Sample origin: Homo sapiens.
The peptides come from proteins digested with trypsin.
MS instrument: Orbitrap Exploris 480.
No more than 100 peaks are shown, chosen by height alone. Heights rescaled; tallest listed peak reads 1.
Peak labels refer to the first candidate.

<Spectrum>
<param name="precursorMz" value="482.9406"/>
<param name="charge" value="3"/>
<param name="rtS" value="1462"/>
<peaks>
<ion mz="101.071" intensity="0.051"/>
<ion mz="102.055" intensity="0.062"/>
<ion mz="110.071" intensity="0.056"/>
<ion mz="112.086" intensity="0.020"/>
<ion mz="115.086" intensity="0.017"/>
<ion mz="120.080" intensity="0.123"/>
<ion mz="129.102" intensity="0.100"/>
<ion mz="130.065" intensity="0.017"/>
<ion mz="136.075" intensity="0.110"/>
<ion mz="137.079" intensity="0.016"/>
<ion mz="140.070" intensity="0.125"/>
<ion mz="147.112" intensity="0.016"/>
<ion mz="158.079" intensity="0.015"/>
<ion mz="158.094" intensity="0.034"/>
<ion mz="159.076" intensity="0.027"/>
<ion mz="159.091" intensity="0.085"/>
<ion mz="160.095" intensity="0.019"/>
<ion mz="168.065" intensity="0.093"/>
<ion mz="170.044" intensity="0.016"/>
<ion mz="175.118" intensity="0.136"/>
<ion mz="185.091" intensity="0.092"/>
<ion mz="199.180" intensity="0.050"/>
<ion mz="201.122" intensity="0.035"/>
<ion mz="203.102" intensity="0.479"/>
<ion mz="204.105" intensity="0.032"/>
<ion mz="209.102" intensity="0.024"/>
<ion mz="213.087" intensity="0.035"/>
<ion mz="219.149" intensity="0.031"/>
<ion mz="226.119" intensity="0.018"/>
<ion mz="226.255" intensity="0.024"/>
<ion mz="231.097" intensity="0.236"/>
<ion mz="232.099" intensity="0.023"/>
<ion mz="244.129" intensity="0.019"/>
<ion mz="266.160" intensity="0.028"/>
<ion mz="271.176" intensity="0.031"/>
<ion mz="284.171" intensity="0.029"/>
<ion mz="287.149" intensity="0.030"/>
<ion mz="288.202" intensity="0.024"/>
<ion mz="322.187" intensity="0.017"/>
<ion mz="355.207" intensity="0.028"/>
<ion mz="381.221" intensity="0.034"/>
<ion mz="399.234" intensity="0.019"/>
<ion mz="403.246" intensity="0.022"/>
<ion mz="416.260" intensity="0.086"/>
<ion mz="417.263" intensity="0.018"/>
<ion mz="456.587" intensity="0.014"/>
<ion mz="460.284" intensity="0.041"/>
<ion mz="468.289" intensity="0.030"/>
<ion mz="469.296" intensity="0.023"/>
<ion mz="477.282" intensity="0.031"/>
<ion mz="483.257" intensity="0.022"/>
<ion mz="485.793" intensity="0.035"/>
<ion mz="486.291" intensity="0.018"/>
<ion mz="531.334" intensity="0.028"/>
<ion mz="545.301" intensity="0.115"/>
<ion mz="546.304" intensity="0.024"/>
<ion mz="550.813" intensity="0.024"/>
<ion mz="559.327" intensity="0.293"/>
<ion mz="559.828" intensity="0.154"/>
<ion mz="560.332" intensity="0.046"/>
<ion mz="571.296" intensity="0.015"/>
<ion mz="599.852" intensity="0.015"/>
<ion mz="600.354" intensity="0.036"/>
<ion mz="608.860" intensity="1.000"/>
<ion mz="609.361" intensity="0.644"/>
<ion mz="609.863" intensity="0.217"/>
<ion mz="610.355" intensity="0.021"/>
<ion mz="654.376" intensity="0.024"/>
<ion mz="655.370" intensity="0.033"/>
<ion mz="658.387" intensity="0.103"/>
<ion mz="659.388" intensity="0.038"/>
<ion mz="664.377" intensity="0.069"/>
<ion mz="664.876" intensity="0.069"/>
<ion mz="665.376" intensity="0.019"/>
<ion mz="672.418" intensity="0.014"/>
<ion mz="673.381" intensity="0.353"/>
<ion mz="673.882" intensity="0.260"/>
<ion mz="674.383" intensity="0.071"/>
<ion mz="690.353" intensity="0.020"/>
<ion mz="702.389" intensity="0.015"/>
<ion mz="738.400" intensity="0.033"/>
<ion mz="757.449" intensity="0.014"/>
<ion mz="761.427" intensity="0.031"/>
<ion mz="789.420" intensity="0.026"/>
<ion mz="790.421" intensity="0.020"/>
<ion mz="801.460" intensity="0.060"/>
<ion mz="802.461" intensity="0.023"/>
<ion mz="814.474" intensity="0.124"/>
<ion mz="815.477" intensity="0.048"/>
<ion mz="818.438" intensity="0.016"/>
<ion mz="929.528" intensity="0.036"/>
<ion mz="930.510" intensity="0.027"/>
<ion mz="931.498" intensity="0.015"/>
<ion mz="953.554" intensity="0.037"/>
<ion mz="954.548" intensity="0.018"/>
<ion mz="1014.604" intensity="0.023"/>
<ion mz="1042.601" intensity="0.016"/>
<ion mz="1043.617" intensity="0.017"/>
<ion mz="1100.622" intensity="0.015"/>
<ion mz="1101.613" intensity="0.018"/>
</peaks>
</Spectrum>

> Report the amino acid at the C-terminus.
Arginine, i.e. R.

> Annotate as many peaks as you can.
175.118 y1
288.202 y2
416.260 y3
545.301 y4
658.387 y5
757.449 y6
814.474 y7
485.793 y8++
559.327 y9++
608.860 y10++
673.381 y11++
231.097 b2
690.353 b6
789.420 b7
158.094 y1-NH3
271.176 y2-NH3
399.234 y3-NH3
953.554 y8-NH3
477.282 y8-NH3++
1100.622 y9-NH3
550.813 y9-NH3++
599.852 y10-H2O++
600.354 y10-NH3++
664.377 y11-H2O++
213.087 b2-H2O
571.296 b10-H2O++
203.102 a2
761.427 a7
403.246 internal VFR
101.071 Imm-Q
102.055 Imm-E
112.086 Imm-R-NH3
120.080 Imm-F
204.105 a2 isotope
232.099 b2 isotope
417.263 y3 isotope
486.291 y8++ isotope
546.304 y4 isotope
559.828 y9++ isotope
560.332 y9++ 2nd isotope
609.361 y10++ isotope
609.863 y10++ 2nd isotope
659.388 y5 isotope
664.876 y11-H2O++ isotope
665.376 y11-H2O++ 2nd isotope
673.882 y11++ isotope
674.383 y11++ 2nd isotope
790.421 b7 isotope
815.477 y7 isotope

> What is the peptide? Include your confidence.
{"TEVFRGVLEQLR": "almost certain"}

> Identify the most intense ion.
m/z 608.860 = y10++; the last 10 residues (VFRGVLEQLR), charge 2+.

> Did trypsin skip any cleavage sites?
1, located after R5.